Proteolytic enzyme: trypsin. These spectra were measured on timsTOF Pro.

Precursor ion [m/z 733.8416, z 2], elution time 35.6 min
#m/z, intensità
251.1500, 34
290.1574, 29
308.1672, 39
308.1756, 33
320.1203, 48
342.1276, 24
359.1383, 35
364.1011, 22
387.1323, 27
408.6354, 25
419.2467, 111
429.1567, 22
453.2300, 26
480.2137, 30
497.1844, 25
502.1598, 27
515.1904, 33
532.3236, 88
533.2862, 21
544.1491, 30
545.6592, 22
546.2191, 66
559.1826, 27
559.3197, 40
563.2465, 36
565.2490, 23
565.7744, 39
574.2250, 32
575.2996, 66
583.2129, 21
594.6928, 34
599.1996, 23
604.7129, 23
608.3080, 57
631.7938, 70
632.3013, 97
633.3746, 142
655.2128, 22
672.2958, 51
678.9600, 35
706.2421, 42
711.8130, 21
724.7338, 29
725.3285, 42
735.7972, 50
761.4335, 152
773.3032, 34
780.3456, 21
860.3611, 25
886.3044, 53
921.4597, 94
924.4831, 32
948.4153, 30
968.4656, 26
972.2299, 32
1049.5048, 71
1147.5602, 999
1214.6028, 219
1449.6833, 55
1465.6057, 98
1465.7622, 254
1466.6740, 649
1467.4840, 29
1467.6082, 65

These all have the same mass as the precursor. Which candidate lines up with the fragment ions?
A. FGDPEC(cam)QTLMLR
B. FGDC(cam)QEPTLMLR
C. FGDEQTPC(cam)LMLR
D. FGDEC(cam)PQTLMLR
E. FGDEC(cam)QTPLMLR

FGDPEC(cam)QTLMLR, option A. A count of matched b and y ions gives 10 for A, 6 for B, 5 for C, 8 for D and 5 for E.

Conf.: 99%
Annotation: 419.25: y(3), 532.32: y(4), 633.37: y(5), 761.43: y(6), 921.46: y(7), 1147.56: y(9), 631.79: y(10)++, 320.12: b(3), 546.22: b(5), 706.24: b(6), 565.77: y(9)-NH3++, 725.33: precursor-NH3++, 1466.67: precursor, 342.13: int DPE, 387.13: int PEC(cam), 502.16: int DPEC(cam), 515.19: int PEC(cam)Q, 632.30: y(10)++ M+1